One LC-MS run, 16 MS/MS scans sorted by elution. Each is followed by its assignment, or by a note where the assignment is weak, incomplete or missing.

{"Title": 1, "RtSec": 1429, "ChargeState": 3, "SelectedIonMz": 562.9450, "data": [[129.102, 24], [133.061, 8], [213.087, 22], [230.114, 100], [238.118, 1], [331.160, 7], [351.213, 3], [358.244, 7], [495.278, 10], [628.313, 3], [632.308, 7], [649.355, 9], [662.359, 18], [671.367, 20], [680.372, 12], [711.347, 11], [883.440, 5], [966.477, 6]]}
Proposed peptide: KTKPPRPDS[+79.9663]PATTPN (prob. 0.85)
Monoisotopic mass: 1685.8138 Da
Intensity explained: 63%
Neutral mass: 1685.813 Da
Cleavage: one end was not made by the enzyme
Order taken from the database: K1-K3, P4-A11
Ion assignments: 133.061 = y1 | 213.087 = y2-NH3 | 230.114 = y2 | 331.160 = y3 | 351.213 = PPR internal | 358.244 = b3 | 495.278 = b9-H3PO4++ | 628.313 = b11++ | 680.372 = b13-H3PO4++

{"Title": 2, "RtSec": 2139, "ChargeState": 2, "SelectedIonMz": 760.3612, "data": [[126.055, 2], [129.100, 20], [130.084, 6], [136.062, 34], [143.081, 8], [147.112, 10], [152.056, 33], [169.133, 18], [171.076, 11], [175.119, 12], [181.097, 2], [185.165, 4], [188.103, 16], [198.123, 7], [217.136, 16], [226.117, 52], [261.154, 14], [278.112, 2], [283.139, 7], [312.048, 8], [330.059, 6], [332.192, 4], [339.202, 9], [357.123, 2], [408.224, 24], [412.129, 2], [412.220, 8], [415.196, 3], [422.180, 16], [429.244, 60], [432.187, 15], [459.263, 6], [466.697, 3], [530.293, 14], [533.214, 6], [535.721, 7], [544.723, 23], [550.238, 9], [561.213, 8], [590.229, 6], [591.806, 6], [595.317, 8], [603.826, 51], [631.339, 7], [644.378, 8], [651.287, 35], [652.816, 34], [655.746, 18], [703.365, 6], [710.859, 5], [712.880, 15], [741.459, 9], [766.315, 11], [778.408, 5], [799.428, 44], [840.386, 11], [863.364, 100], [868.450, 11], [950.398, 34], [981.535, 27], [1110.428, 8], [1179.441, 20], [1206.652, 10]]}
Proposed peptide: NTPQLS[+79.9663]PATTPANK (prob. 0.99)
Monoisotopic mass: 1518.7079 Da
Intensity explained: 35%
Neutral mass: 1518.708 Da
Cleavage: one end was not made by the enzyme
Order taken from the database: N1-T2, P3-S6, P7-A8
Ion assignments: 129.100 = y1-H2O | 130.084 = y1-NH3 | 147.112 = y1 | 188.103 = a2 | 261.154 = y2 | 283.139 = PAN internal | 332.192 = y3 | 339.202 = PQL internal | 412.220 = y4-NH3 | 429.244 = y4 | 530.293 = y5 | 603.826 = y12-H3PO4++ | 631.339 = y6 | 652.816 = y12++ | 799.428 = y8 | 868.450 = y9-H3PO4 | 981.535 = y10-H3PO4 | 1206.652 = y12-H3PO4

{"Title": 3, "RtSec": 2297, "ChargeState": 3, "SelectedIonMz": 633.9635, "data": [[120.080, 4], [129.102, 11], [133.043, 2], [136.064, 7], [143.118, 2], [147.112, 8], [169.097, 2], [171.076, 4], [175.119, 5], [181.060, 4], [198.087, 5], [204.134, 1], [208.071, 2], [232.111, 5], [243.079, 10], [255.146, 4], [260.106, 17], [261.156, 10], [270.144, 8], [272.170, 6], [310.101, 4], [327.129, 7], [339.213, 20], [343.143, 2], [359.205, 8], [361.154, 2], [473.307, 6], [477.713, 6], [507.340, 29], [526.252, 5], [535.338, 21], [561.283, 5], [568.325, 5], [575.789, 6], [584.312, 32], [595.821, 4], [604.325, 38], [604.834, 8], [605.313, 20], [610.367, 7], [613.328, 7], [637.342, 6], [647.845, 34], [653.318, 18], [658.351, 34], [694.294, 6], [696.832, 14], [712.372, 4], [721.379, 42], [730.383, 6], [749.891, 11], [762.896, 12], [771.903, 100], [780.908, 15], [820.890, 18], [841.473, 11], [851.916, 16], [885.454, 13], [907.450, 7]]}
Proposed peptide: VC[+57.0215]TFSPQRVS[+79.9663]PTTSPR (prob. 0.99)
Monoisotopic mass: 1898.8710 Da
Intensity explained: 51%
Neutral mass: 1898.869 Da
Order taken from the database: V1-C2, P6-S10, P11-T13
Ion assignments: 120.080 = F immonium | 133.043 = C(cam) immonium | 175.119 = y1 | 232.111 = a2 | 255.146 = y2-NH3 | 260.106 = b2 | 272.170 = y2 | 343.143 = b3-H2O | 359.205 = y3 | 361.154 = b3 | 604.325 = y11-H3PO4++ | 647.845 = y12-H3PO4++ | 653.318 = y11++ | 658.351 = y6 | 696.832 = y12++ | 721.379 = y13-H3PO4++ | 771.903 = y14-H3PO4++ | 820.890 = y14++ | 851.916 = y15-H3PO4++

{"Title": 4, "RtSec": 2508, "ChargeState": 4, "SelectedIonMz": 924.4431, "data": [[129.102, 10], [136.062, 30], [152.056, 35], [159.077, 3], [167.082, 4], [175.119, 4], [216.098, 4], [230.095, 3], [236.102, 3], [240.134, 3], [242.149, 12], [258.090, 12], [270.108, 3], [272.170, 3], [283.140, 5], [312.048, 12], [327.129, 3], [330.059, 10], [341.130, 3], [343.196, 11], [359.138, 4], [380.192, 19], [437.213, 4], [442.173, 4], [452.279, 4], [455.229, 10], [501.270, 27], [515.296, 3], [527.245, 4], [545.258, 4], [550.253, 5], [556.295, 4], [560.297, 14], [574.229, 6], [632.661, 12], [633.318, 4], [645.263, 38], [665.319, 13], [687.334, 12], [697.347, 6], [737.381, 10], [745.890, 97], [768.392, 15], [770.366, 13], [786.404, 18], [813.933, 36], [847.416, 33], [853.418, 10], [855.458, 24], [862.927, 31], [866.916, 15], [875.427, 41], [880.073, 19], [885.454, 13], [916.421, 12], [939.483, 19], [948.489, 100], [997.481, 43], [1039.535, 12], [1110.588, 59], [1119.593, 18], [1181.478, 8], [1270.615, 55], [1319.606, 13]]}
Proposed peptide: GALTGGTEVSALPC[+57.0215]TTNAPGN[+0.9840]GKPVGS[+79.9663]PHVVTSHQSK (prob. 0.85)
Monoisotopic mass: 3693.7458 Da
Intensity explained: 47%
Neutral mass: 3693.743 Da
Order taken from the database: G1-L3, G5-E8, S10-L12, P13-A18, P19-N21, G22-K23, P24-S27, P28-K37
Ion assignments: 129.102 = y1-H2O | 216.098 = TGG internal | 242.149 = b3 | 270.108 = PGN[+0.9840] internal | 283.140 = NAP internal | 327.129 = PGN[+0.9840]G internal | 341.130 = PC[+57.0215]T-H2O internal | 343.196 = b4 | 359.138 = PC[+57.0215]T internal | 560.297 = y10++ | 574.229 = PC[+57.0215]TTN internal | 645.263 = PC[+57.0215]TTNA internal | 665.319 = y19+++ | 687.334 = b8 | 768.392 = b9-H2O | 770.366 = y14++ | 786.404 = b9 | 813.933 = y16-H3PO4++ | 862.927 = y16++ | 880.073 = y25+++ | 948.489 = y19-H3PO4++ | 997.481 = y19++ | 1039.535 = b12-H2O | 1119.593 = y10 | 1270.615 = y25-H3PO4++ | 1319.606 = y25++

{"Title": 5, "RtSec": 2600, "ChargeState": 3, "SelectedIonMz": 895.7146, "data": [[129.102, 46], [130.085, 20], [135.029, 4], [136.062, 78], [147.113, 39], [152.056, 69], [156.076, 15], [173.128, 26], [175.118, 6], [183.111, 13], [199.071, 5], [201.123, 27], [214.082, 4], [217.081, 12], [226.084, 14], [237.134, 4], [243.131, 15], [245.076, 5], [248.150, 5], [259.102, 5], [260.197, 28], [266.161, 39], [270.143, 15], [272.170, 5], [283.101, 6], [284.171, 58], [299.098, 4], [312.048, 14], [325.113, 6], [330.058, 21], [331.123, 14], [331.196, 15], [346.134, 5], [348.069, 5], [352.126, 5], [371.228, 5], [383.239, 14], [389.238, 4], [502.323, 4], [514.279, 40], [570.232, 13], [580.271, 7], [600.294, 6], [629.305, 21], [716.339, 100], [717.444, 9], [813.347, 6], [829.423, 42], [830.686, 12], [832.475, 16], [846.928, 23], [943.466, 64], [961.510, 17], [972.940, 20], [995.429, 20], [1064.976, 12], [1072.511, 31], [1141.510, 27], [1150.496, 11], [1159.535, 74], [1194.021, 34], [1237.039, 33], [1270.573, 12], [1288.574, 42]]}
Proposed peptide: ISSGNS[+79.9663]DNGKEDLESENLSDMVHK (prob. 0.95)
Monoisotopic mass: 2684.1273 Da
Intensity explained: 62%
Neutral mass: 2684.122 Da
Cleavage: one end was not made by the enzyme
Order taken from the database: I1-S2, S3-L13
Ion assignments: 129.102 = y1-H2O | 130.085 = y1-NH3 | 147.113 = y1 | 173.128 = a2 | 183.111 = b2-H2O | 199.071 = ES-H2O internal | 201.123 = b2 | 217.081 = ES internal | 237.134 = VH internal | 243.131 = LE internal | 245.076 = ED internal | 259.102 = SGN internal | 266.161 = y2-H2O | 270.143 = b3-H2O | 284.171 = y2 | 331.123 = SEN internal | 346.134 = SSGN internal | 383.239 = y3 | 514.279 = y4 | 580.271 = y10++ | 629.305 = y5 | 716.339 = y6 | 829.423 = y7 | 943.466 = y8 | 1064.976 = y19-H3PO4++ | 1072.511 = y9 | 1150.496 = y21-H3PO4++ | 1159.535 = y10 | 1194.021 = y22-H3PO4++ | 1270.573 = y11-H2O | 1288.574 = y11

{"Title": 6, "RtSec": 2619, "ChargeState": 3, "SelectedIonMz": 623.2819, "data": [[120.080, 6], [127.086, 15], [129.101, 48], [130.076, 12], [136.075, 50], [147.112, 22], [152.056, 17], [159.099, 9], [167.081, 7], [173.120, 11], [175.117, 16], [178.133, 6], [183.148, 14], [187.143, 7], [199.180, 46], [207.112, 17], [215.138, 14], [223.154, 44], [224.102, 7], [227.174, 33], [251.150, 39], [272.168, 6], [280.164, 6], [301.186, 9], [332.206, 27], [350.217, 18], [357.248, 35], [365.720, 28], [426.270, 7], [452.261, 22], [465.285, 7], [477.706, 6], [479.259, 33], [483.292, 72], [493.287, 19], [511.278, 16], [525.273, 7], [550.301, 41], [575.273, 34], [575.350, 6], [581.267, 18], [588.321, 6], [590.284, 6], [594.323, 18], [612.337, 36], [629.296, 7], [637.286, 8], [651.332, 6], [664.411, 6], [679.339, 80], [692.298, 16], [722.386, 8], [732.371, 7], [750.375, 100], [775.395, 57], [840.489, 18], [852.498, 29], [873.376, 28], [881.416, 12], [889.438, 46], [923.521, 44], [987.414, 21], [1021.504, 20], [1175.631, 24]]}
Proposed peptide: HIVEAEAMNYEGS[+79.9663]PIK (prob. 0.99)
Monoisotopic mass: 1866.8223 Da
Intensity explained: 59%
Neutral mass: 1866.824 Da
Cleavage: one end was not made by the enzyme
Order taken from the database: H1-I2, Y10-E11, G12-S13, P14-I15
Ion assignments: 129.101 = y1-H2O | 136.075 = Y immonium | 147.112 = y1 | 223.154 = a2 | 251.150 = b2 | 332.206 = b3-H2O | 350.217 = b3 | 357.248 = y3 | 426.270 = y4-H3PO4 | 479.259 = b4 | 483.292 = y5-H3PO4 | 550.301 = b5 | 581.267 = y5 | 612.337 = y6-H3PO4 | 679.339 = b6 | 692.298 = y6-H2O | 732.371 = b7-H2O | 750.375 = b7 | 775.395 = y7-H3PO4 | 873.376 = y7 | 881.416 = b8 | 889.438 = y8-H3PO4 | 987.414 = y8

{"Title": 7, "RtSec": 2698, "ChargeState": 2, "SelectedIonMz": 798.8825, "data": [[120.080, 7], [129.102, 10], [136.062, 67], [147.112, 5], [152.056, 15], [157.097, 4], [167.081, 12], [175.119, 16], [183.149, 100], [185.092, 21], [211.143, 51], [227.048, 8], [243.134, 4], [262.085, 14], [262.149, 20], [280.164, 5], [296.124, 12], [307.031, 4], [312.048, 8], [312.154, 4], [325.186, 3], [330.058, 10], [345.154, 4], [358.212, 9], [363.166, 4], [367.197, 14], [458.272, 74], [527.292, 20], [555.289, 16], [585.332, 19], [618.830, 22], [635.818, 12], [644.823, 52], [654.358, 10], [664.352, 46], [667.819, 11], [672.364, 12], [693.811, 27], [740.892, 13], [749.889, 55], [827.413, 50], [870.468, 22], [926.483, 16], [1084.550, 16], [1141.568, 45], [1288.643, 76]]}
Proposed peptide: PIFGGTVYHS[+79.9663]PVSR (prob. 0.85)
Monoisotopic mass: 1595.7497 Da
Intensity explained: 69%
Neutral mass: 1595.750 Da
Order taken from the database: P1-I2, G4-V7, Y8-S10, P11-V12
Ion assignments: 120.080 = F immonium | 175.119 = y1 | 183.149 = a2 | 211.143 = b2 | 262.149 = y2 | 358.212 = b3 | 363.166 = FGGT internal | 458.272 = y4 | 527.292 = y5-H3PO4 | 555.289 = b6-H2O | 644.823 = y12-H3PO4++ | 654.358 = b7-H2O | 664.352 = y6-H3PO4 | 672.364 = b7 | 693.811 = y12++ | 749.889 = precursor-H3PO4++ | 827.413 = y7-H3PO4 | 926.483 = y8-H3PO4 | 1084.550 = y10-H3PO4 | 1141.568 = y11-H3PO4 | 1288.643 = y12-H3PO4

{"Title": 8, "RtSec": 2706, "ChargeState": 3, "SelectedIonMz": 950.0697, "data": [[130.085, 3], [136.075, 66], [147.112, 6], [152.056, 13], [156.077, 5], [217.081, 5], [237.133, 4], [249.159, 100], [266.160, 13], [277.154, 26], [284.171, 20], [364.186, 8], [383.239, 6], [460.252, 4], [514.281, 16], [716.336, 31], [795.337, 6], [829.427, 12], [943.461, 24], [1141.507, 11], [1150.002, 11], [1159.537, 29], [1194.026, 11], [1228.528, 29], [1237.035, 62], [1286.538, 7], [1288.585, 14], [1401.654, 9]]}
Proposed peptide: YISSGNS[+79.9663]DNGKEDLESENLSDMVHK (prob. 0.55) / YISS[+79.9663]GNSDNGKEDLESENLSDMVHK (prob. 0.40)
Too few site-determining ions to place the modification firmly.
Neutral mass: 2847.187 Da
Ion assignments (first sequence): 130.085 = y1-NH3 | 136.075 = Y immonium | 147.112 = y1 | 217.081 = ES internal | 237.133 = VH internal | 249.159 = a2 | 266.160 = y2-H2O | 277.154 = b2 | 284.171 = y2 | 364.186 = b3 | 383.239 = y3 | 514.281 = y4 | 716.336 = y6 | 829.427 = y7 | 943.461 = y8 | 1159.537 = y10 | 1194.026 = y22-H3PO4++ | 1286.538 = y23++ | 1288.585 = y11 | 1401.654 = y12

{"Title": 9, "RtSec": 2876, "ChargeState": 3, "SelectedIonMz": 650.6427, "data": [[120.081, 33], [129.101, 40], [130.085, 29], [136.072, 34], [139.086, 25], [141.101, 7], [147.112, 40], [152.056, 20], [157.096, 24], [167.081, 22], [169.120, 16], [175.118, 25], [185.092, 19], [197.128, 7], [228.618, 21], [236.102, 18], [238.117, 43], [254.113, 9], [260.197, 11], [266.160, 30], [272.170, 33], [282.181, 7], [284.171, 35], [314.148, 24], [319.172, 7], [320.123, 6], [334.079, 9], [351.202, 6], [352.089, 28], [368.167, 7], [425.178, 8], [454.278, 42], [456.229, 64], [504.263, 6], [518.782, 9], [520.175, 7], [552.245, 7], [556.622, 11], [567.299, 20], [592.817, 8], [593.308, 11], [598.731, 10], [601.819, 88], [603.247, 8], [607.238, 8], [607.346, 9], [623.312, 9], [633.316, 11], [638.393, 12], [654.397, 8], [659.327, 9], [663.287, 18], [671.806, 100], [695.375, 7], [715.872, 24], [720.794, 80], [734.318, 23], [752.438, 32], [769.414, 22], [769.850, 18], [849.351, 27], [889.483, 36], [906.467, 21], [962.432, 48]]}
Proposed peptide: PSS[+79.9663]PALYFTHDASLVHK (prob. 0.95)
Monoisotopic mass: 1948.9084 Da
Intensity explained: 30%
Neutral mass: 1948.906 Da
Order taken from the database: P1-S2, P4-A5, Y7-F8, A12-V15
Ion assignments: 120.081 = F immonium | 129.101 = y1-H2O | 130.085 = y1-NH3 | 147.112 = y1 | 157.096 = a2 | 167.081 = b2-H2O | 185.092 = b2 | 254.113 = b3-H3PO4 | 266.160 = y2-H2O | 282.181 = PAL internal | 284.171 = y2 | 334.079 = b3-H2O | 352.089 = b3 | 425.178 = THDA internal | 504.263 = y9++ | 520.175 = b5 | 654.397 = y6 | 659.327 = y11++ | 715.872 = y12++ | 769.414 = y7 | 906.467 = y8

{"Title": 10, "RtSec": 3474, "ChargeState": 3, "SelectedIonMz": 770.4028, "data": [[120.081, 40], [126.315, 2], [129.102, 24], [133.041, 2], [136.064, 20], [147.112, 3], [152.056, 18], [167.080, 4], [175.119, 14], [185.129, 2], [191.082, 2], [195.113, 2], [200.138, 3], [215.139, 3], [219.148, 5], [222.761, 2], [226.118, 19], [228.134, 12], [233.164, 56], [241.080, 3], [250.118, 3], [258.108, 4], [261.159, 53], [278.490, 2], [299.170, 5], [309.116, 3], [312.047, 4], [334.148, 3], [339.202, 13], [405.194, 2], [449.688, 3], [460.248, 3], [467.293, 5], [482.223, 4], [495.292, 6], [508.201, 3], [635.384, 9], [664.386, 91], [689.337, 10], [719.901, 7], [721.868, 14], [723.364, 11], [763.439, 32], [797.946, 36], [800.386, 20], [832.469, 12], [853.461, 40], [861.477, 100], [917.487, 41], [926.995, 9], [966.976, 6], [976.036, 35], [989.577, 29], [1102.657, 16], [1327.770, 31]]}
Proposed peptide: IFVQES[+79.9663]PTPQIKPEYLALR (prob. 0.98)
Monoisotopic mass: 2308.1868 Da
Intensity explained: 69%
Neutral mass: 2308.187 Da
Cleavage: one end was not made by the enzyme
Order taken from the database: I1-F2, V3-S6, P7-T8, P9-Q10, P13-E14, Y15-L18
Ion assignments: 120.081 = F immonium | 175.119 = y1 | 185.129 = LA internal | 200.138 = VQ-CO internal | 226.118 = PQ internal | 228.134 = VQ internal | 233.164 = a2 | 258.108 = QE internal | 261.159 = b2 | 339.202 = PQI internal | 467.293 = PQIK internal | 495.292 = y8++ | 635.384 = y5 | 664.386 = y11++ | 763.439 = y13++ | 797.946 = y14-H3PO4++ | 861.477 = y7 | 926.995 = b16-H3PO4++ | 966.976 = b16-H2O++ | 976.036 = y17-H3PO4++ | 989.577 = y8 | 1102.657 = y9 | 1327.770 = y11

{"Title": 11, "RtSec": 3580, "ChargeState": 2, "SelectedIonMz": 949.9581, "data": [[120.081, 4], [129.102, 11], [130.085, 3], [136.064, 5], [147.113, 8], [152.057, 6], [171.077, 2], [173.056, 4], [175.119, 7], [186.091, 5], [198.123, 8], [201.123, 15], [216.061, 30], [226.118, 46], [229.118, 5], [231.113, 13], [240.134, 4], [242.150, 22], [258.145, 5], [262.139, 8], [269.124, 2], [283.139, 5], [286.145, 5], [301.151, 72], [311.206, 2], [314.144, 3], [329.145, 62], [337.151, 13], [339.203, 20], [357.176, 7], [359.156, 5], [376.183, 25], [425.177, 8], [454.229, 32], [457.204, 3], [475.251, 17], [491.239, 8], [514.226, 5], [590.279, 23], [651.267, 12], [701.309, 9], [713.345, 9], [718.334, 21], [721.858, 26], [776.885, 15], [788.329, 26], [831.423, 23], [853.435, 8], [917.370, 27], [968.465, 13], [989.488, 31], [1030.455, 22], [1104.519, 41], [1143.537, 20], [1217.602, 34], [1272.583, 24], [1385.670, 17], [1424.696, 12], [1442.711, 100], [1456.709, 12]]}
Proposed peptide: [+43.0058]-GDIQPQLDSALQDVNDK (prob. 0.85)
Monoisotopic mass: 1897.9017 Da
Intensity explained: 72%
Neutral mass: 1897.902 Da
Order taken from the database: G1-D2, P5-Q6, S9-A10
Ion assignments: 129.102 = y1-H2O | 130.085 = y1-NH3 | 147.113 = y1 | 198.123 = QP-CO internal | 201.123 = DI-CO internal | 216.061 = b2 | 226.118 = QP internal | 229.118 = DI internal | 242.150 = IQ internal | 262.139 = y2 | 301.151 = a3 | 329.145 = b3 | 339.203 = IQP internal | 357.176 = DIQ internal | 359.156 = y3-NH3 | 376.183 = y3 | 454.229 = DIQP internal | 457.204 = b4 | 475.251 = y4 | 590.279 = y5 | 701.309 = y6-NH3 | 713.345 = y13-NH3++ | 718.334 = y6 | 721.858 = y13++ | 776.885 = y14-H2O++ | 831.423 = y7 | 989.488 = y9 | 1104.519 = y10 | 1217.602 = y11 | 1424.696 = y13-H2O | 1442.711 = y13

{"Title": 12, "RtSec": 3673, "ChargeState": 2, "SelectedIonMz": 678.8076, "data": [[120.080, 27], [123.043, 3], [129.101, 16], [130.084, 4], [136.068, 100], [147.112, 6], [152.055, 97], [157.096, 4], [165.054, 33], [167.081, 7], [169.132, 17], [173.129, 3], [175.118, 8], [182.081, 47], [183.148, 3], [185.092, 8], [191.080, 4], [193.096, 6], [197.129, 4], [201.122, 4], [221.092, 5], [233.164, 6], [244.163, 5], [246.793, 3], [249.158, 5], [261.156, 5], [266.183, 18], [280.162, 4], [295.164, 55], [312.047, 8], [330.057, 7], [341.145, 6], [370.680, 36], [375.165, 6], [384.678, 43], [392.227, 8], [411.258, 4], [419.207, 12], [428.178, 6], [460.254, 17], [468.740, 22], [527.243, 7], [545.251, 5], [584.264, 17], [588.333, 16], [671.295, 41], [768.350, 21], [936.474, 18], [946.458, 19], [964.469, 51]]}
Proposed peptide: SPSSSVGS[+79.9663]PPVLY (prob. 0.90)
Monoisotopic mass: 1355.6010 Da
Intensity explained: 33%
Neutral mass: 1355.601 Da
Cleavage: one end was not made by the enzyme
Order taken from the database: S1-P2, S3-V6, G7-S8, P9-V11
Ion assignments: 157.096 = a2 | 167.081 = b2-H2O | 182.081 = y1 | 185.092 = b2 | 295.164 = y2 | 341.145 = b4-H2O | 428.178 = b5-H2O | 527.243 = b6-H2O | 545.251 = b6 | 584.264 = b7-H2O | 588.333 = y5 | 671.295 = b8-H3PO4 | 768.350 = b9-H3PO4 | 964.469 = b11-H3PO4

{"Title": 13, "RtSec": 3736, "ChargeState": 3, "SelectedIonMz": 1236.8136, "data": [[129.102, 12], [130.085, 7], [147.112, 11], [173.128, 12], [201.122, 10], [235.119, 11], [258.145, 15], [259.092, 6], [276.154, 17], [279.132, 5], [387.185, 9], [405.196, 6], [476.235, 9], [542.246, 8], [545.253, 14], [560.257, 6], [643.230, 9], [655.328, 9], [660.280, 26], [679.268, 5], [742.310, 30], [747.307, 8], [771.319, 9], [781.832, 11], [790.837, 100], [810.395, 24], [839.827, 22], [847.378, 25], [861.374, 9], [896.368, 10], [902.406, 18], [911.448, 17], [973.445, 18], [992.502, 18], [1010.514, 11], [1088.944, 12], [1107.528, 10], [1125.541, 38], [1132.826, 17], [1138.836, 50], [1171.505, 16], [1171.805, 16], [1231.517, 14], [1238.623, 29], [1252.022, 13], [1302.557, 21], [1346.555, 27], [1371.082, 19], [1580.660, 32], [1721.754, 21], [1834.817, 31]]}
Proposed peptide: SLEETLHTVDLS[+79.9663]S[+79.9663]DDDLPHDEEALEDS[+79.9663]AEEK (prob. 0.95)
Monoisotopic mass: 3707.4213 Da
Intensity explained: 71%
Neutral mass: 3707.419 Da
Order taken from the database: S1-L2, E3-T5, L6-H7, S12-D16, P18-D26
Ion assignments: 129.102 = y1-H2O | 130.085 = y1-NH3 | 147.112 = y1 | 173.128 = a2 | 201.122 = b2 | 235.119 = PH internal | 258.145 = y2-H2O | 259.092 = EE internal | 276.154 = y2 | 387.185 = y3-H2O | 405.196 = y3 | 476.235 = y4 | 542.246 = b5-H2O | 545.253 = y5-H3PO4 | 560.257 = b5 | 643.230 = y5 | 655.328 = b6-H2O | 660.280 = y6-H3PO4 | 679.268 = PHDEEA internal | 742.310 = y13-H3PO4++ | 790.837 = y14-H3PO4++ | 810.395 = b7 | 839.827 = y14++ | 847.378 = y15-H3PO4++ | 896.368 = y15++ | 902.406 = y8-H3PO4 | 911.448 = b8 | 973.445 = y9-H3PO4 | 992.502 = b9-H2O | 1010.514 = b9 | 1107.528 = b10-H2O | 1125.541 = b10 | 1231.517 = y11-H3PO4 | 1238.623 = b11 | 1346.555 = y12-H3PO4 | 1580.660 = y14-H3PO4

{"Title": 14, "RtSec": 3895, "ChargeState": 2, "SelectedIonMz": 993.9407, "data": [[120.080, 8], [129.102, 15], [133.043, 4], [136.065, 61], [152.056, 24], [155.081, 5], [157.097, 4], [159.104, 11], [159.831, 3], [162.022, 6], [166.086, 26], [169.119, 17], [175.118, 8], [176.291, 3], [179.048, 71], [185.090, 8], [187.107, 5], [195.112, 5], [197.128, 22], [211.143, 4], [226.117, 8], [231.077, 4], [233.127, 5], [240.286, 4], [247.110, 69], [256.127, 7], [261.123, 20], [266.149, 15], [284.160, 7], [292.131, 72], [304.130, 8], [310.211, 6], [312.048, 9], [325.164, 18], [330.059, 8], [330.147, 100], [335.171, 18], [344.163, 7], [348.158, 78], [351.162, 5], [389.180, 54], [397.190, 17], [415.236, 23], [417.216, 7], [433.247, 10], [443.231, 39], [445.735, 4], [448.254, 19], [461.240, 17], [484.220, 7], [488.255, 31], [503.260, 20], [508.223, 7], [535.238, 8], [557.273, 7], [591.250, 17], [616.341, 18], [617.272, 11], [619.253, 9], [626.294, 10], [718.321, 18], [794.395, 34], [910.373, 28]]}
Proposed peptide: VM[+15.9949]TIPYQPMPASS[+79.9663]PVIC[+57.0215] (prob. 0.80) / VM[+15.9949]TIPYQPMPAS[+79.9663]SPVIC[+57.0215] (prob. 0.05)
Too few site-determining ions to place the modification firmly.
Neutral mass: 1985.867 Da
Ion assignments (first sequence): 133.043 = C(cam) immonium | 179.048 = y1 | 197.128 = PV internal | 211.143 = IP internal | 226.117 = QP internal | 233.127 = PY-CO internal | 247.110 = b2 | 256.127 = PAS internal | 261.123 = PY internal | 284.160 = b3-CH4SO | 292.131 = y2 | 310.211 = PVI internal | 330.147 = b3-H2O | 348.158 = b3 | 389.180 = PYQ internal | 397.190 = PMPA internal | 433.247 = a4 | 443.231 = b4-H2O | 461.240 = b4 | 484.220 = PMPAS internal | 488.255 = y4 | 557.273 = y5-H3PO4 | 617.272 = PYQPM internal | 910.373 = y8

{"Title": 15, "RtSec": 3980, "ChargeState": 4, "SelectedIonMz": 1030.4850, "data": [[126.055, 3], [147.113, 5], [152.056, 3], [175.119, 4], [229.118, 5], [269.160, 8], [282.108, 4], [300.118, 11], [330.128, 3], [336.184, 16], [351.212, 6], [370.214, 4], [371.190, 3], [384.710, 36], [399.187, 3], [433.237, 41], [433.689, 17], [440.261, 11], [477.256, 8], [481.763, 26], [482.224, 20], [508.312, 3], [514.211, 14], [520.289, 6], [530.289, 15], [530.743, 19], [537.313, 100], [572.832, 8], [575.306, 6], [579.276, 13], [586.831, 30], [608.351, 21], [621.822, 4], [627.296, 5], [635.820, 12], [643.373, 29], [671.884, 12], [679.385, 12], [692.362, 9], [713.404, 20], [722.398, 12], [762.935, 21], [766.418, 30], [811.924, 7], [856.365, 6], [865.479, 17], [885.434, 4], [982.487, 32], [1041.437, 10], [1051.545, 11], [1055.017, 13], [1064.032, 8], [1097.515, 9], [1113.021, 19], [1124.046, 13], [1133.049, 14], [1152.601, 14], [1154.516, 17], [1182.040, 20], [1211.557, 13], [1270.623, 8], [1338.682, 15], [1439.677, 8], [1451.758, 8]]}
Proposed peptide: GS[+79.9663]PPRPPPPPPLLGTVSS[+79.9663]PSSS[+79.9663]PTHLWTGEVSAAPPPAR (prob. 0.50) / GS[+79.9663]PPRPPPPPPLLGTVSS[+79.9663]PSS[+79.9663]SPTHLWTGEVSAAPPPAR (prob. 0.10) / GS[+79.9663]PPRPPPPPPLLGTVSS[+79.9663]PS[+79.9663]SSPTHLWTGEVSAAPPPAR (prob. 0.10) / GS[+79.9663]PPRPPPPPPLLGTVS[+79.9663]SPSSS[+79.9663]PTHLWTGEVSAAPPPAR (prob. 0.05)
Too few site-determining ions to place the modification firmly.
Neutral mass: 4117.911 Da
Ion assignments (first sequence): 175.119 = y1 | 229.118 = EV internal | 269.160 = y5++ | 336.184 = b7-H3PO4++ | 351.212 = PPR internal | 384.710 = b8-H3PO4++ | 433.237 = b9-H3PO4++ | 440.261 = y4 | 477.256 = b5-H3PO4 | 481.763 = b10-H3PO4++ | 482.224 = b9++ | 520.289 = y5-NH3 | 537.313 = y5 | 579.276 = b11++ | 586.831 = b12-H3PO4++ | 608.351 = y6 | 635.820 = b12++ | 643.373 = b13-H3PO4++ | 671.884 = b14-H3PO4++ | 679.385 = y7 | 692.362 = b13++ | 766.418 = y8 | 811.924 = b16-H2O++ | 865.479 = y9 | 1051.545 = y11 | 1064.032 = y21-H3PO4++ | 1113.021 = y21++ | 1152.601 = y12 | 1270.623 = b12 | 1338.682 = y13 | 1451.758 = y14

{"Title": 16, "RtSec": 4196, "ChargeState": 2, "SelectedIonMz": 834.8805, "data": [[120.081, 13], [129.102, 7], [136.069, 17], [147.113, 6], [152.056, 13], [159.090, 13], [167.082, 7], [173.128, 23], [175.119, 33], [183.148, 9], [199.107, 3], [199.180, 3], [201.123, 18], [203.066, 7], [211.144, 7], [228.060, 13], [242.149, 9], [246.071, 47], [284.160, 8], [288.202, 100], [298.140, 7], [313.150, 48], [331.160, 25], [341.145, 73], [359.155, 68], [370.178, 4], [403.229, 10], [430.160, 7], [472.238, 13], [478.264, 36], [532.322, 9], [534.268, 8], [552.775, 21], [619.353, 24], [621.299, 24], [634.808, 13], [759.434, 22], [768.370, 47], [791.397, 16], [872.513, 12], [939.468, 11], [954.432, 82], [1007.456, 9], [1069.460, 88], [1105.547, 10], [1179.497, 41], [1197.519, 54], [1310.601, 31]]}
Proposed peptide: [+43.0058]-DSLLQDGEFSMDLR (prob. 0.85)
Monoisotopic mass: 1667.7461 Da
Intensity explained: 70%
Neutral mass: 1667.746 Da
Order taken from the database: D1-S2, G7-E8
Ion assignments: 120.081 = F immonium | 173.128 = SL-CO internal | 175.119 = y1 | 201.123 = SL internal | 228.060 = b2-H2O | 242.149 = LQ internal | 246.071 = b2 | 288.202 = y2 | 331.160 = a3 | 341.145 = b3-H2O | 359.155 = b3 | 403.229 = y3 | 472.238 = b4 | 534.268 = y4 | 621.299 = y5 | 768.370 = y6 | 954.432 = y8 | 1069.460 = y9 | 1179.497 = y10-H2O | 1197.519 = y10 | 1310.601 = y11

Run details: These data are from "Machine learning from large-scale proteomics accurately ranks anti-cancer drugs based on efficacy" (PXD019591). The origin of the sample is Homo sapiens. Proteins were proteolysed with trypsin. Spectra from Q Exactive Plus.